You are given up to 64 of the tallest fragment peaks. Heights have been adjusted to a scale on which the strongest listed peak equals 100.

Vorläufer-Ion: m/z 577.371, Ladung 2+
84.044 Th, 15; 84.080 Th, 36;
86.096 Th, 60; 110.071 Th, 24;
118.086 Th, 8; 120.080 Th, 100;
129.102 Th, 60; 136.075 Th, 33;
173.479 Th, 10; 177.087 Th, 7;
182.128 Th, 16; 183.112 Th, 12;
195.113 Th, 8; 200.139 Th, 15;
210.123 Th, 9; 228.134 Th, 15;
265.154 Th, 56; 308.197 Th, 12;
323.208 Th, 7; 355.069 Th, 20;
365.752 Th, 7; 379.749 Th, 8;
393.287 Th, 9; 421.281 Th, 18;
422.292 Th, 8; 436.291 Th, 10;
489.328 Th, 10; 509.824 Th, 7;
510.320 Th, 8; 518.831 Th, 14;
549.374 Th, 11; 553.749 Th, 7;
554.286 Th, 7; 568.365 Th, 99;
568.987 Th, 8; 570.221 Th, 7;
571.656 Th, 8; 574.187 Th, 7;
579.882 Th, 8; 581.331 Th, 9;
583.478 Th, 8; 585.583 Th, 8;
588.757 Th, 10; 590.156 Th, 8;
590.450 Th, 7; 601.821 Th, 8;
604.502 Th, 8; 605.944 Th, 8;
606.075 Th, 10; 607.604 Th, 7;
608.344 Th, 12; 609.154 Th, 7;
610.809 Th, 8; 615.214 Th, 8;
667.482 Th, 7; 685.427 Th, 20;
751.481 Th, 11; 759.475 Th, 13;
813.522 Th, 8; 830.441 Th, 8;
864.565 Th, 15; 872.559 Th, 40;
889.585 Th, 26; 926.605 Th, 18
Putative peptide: QVIKPPLIFV (0.99)
Chemical formula: C58H96N12O12
Theoretical neutral mass: 1152.7271 Da
Matched intensity: 58%
Bonds covered: 5 of 9
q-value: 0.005
Protein: Treacle protein (TCOF1, Q13428)
Location: 953-962
Species: Homo sapiens
Precursor neutral mass: 1152.727 Da
Peak annotations: imm Q-NH3 (84.044), imm K-NH3 (84.080), imm L/I (86.096), y1 (118.086), imm F (120.080), internal-PP (195.113), a2 (200.139), b2-H2O (210.123), b2 (228.134), y2 (265.154), internal-PPL (308.197), b3-H2O (323.208), b7-H2O^2+ (379.749), internal-PPLI (421.281), b8-H2O^2+ (436.291), b9-H2O^2+ (509.824), b9-NH3^2+ (510.320), b9^2+ (518.831), precursor-H2O^2+ (568.365), y6 (685.427), b7-NH3 (759.475), y7 (813.522), b8-NH3 (872.559), b8 (889.585), y8 (926.605)

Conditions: The sample is from Homo sapiens. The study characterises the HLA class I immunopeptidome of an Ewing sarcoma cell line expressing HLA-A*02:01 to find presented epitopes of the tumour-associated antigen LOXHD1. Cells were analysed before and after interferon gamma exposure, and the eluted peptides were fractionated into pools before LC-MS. Sample preparation did not include digestion with a protease. Acquired on Orbitrap Fusion with HCD.